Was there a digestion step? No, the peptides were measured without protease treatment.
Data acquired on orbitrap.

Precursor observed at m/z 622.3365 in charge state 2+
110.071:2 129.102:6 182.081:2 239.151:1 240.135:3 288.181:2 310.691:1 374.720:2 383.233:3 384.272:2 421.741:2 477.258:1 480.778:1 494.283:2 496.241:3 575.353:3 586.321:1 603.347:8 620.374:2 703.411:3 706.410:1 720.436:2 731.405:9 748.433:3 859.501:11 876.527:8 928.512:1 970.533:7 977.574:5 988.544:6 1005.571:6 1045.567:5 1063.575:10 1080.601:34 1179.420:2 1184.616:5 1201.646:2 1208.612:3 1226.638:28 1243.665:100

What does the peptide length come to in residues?
10 residues.

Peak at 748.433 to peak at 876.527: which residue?
The peaks are 128.094 apart, matching lysine (K) with residue mass 128.095.

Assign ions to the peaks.
182.081  y_1 +Y
496.241  y_4 +KEG
620.374  b_5
310.691  b_5++
748.433  b_6 +Q
374.720  b_6++
876.527  b_7 +K
1005.571  b_8 +E
603.347  b_5-NH3
731.405  b_6-NH3
859.501  b_7-NH3
988.544  b_8-NH3
494.283  b_8-H2O++
1045.567  b_9-NH3
720.436  a_6
977.574  a_8
1243.665  prec
110.071  imm. H

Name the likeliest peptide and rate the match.
RLRGHQKEGY (0.99)

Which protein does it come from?
Histone-binding protein RBBP4 (RBBP4, Q09028), residues 172 to 181 (not unique: other genes encoding it, 1).

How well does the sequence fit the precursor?
m/z calculated: 622.3364. Resulting error: +0.2 ppm.

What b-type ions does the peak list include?
b5, b6, b7 and b8.